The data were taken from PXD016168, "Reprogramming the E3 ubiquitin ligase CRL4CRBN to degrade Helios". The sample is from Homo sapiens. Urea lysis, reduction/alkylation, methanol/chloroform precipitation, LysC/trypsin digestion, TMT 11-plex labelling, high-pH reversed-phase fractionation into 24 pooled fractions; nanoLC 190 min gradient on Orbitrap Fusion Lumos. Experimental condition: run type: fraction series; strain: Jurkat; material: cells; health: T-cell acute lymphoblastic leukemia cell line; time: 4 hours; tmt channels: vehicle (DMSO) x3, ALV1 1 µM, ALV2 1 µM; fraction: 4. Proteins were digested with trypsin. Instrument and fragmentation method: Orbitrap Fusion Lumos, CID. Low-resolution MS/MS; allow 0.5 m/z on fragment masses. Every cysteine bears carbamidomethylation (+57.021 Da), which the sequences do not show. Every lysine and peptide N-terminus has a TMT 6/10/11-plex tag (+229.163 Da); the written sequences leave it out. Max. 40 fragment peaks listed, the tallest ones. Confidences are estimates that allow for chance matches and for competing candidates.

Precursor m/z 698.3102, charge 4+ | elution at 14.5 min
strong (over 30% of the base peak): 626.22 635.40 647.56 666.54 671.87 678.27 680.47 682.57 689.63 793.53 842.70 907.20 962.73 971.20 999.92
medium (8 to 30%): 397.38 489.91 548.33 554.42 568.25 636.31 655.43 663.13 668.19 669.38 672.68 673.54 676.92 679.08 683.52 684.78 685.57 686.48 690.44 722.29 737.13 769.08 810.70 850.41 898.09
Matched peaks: 568.25 -> y4 | 793.53 -> y6 +PQ | 397.38 -> y6 2+ | 647.56 -> y10 2+ | 769.08 -> y12 2+ +QD | 842.70 -> y13 2+ +F | 907.20 -> y14 2+ +E | 971.20 -> y15 2+ +Q | 548.33 -> b3 +ASC | 635.40 -> b4 +S | 722.29 -> b5 +S | 850.41 -> b6 +Q | 489.91 -> b7 2+ +Q | 554.42 -> b8 2+ +E | 898.09 -> y14-H2O 2+ | 636.31 -> b4 13C
Putative IDs:
1) ASCSSQQEFQDHM[+15.9949]SEPQHQQR - 0.99
PTMs: oxidation on M13; Elemental formula: C109[13C]4H173N36[15N]O42S2; Bonds covered: 10 of 20; Precursor neutral mass: 2789.212 Da; Order not fixed by the main ion series: A1-C3, Q10-D11, H12-E15, P16-Q17, H18-R21